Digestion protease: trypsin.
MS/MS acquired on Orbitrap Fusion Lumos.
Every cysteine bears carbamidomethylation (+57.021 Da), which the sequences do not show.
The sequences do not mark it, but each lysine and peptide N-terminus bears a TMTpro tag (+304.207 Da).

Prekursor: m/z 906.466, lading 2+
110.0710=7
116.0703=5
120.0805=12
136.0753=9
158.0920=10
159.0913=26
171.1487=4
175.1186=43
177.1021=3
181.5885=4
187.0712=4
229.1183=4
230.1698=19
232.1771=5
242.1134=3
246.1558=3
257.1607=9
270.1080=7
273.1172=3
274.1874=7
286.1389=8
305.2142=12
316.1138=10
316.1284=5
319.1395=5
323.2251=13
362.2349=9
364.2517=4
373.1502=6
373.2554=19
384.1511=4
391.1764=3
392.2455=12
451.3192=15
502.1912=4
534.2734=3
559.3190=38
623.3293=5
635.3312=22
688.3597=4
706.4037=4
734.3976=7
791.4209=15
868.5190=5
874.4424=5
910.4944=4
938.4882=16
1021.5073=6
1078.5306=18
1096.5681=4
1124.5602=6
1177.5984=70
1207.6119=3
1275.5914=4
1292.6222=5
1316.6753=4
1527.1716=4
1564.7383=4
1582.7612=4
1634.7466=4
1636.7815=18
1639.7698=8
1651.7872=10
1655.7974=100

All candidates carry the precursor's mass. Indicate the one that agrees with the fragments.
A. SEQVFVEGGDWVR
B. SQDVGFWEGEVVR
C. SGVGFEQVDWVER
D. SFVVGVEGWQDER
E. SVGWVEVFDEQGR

Choice B (SQDVGFWEGEVVR). The b and y ions that match come to 3 for A, 16 for B, 2 for C, 2 for D and 3 for E.

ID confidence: firm
Explained peaks:
1177.5984,y10
175.1186,y1
559.3190,y5
159.0913,imm. W
635.3312,b3
373.2554,y3
1078.5306,y9
938.4882,b6
791.4209,b5
392.2455,b1
120.0805,imm. F
305.2142,cleaved tag
316.1138,internal EGE
158.0920,y1-NH3
257.1607,y2-NH3
286.1389,internal GEV
274.1874,y2
734.3976,b4
373.1502,internal WEG
1124.5602,b7
1021.5073,y8
874.4424,y7
1292.6222,y11
316.1284,internal WE
502.1912,internal WEGE
688.3597,y6
187.0712,internal EG
1096.5681,a7
229.1183,internal EV
910.4944,a6
1275.5914,y11-NH3
364.2517,a1
706.4037,a4
391.1764,internal GFW